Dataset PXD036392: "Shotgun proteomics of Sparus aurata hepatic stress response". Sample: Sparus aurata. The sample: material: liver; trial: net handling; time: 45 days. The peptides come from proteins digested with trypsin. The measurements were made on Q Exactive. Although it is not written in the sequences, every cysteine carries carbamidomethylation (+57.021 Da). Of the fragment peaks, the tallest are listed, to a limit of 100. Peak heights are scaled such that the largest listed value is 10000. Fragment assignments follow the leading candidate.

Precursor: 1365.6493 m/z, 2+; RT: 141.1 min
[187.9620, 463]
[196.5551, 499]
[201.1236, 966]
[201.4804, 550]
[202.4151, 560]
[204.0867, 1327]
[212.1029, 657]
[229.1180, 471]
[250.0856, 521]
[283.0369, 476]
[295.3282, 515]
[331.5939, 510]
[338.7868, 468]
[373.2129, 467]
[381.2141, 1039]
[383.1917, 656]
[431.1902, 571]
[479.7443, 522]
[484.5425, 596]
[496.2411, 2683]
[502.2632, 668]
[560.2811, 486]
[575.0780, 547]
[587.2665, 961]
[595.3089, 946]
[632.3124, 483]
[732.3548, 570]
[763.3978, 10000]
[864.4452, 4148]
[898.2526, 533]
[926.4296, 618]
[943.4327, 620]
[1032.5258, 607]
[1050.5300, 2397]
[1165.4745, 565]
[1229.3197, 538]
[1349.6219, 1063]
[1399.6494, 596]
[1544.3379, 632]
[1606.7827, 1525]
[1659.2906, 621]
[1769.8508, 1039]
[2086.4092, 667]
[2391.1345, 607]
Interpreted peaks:
381.2141 y(3)
496.2411 y(4)
595.3089 y(5)
763.3978 y(7)
864.4452 y(8)
1050.5300 y(9)
1606.7827 y(14)
1769.8508 y(15)
229.1180 b(2)
587.2665 b(5)
943.4327 b(9)-H2O
201.1236 a(2)
383.1917 PAVD internal
Best hit: DLEQTSSSLYSQNNIWTPAVDFSK
Assignment confidence: good
Modifications: none; Formula: C120H180N30O43; Error: +0.7 ppm; Organism: Sparus aurata; Neutral mass: 2729.284 Da; Residues whose order the peaks leave open: D1-L2, E3-T5, S6-L9, S11-I15, P18-A19, F22-K24